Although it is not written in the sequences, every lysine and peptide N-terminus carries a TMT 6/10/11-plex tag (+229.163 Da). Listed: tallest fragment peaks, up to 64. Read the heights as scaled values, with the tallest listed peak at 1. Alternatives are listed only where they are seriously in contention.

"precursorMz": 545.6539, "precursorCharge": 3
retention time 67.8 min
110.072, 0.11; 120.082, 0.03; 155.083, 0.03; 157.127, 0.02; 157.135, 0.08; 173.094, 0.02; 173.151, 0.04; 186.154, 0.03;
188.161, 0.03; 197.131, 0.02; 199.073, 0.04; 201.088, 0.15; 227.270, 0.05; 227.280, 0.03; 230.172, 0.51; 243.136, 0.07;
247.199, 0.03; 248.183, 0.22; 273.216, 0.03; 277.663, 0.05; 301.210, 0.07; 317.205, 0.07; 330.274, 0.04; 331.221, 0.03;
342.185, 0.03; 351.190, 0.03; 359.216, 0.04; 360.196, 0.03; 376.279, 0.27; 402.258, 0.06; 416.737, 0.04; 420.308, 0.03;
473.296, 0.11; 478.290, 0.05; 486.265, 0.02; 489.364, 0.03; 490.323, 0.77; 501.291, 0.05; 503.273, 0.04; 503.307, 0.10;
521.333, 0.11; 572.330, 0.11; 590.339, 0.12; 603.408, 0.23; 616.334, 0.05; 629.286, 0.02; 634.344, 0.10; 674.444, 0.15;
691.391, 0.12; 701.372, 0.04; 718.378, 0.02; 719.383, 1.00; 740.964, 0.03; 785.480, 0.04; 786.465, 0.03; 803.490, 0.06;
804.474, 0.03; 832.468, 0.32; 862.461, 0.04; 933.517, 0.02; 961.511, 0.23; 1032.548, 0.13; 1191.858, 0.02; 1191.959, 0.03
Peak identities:
b5 719.383
y2 490.323
cleaved tag 230.172
b6 832.468
y1 376.279
b7 961.511
y3 603.408
y4 674.444
internal EA 201.088
b8 1032.548
a5 691.391
b4 590.339
b4-H2O 572.330
y2-NH3 473.296
b3 503.307
internal EL 243.136
b1 301.210
y5 803.490
b2 402.258
b5-H2O 701.372
y5-H2O 785.480
y5-NH3 786.465
a1 273.216
a6 804.474
a7 933.517
internal EA-CO 173.094
Plausible peptides:
* ATTSELEAINK - 99%
Theoretical neutral mass: 1633.9292 Da; Precursor mass error: +6.5 ppm; Share of listed intensity explained: 73%; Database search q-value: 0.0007; From protein: Structural maintenance of chromosomes protein 3 (SMC3, Q9UQE7); Location: 861-871; Precursor neutral mass: 1633.940 Da

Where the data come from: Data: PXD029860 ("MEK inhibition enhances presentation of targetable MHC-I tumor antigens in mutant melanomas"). Derived from Homo sapiens. Experimental condition: strain: SK-MEL-28; material: melanoma cells. Enzyme: trypsin. The measurements used Orbitrap Exploris 480 as the mass spectrometer and HCD for fragmentation.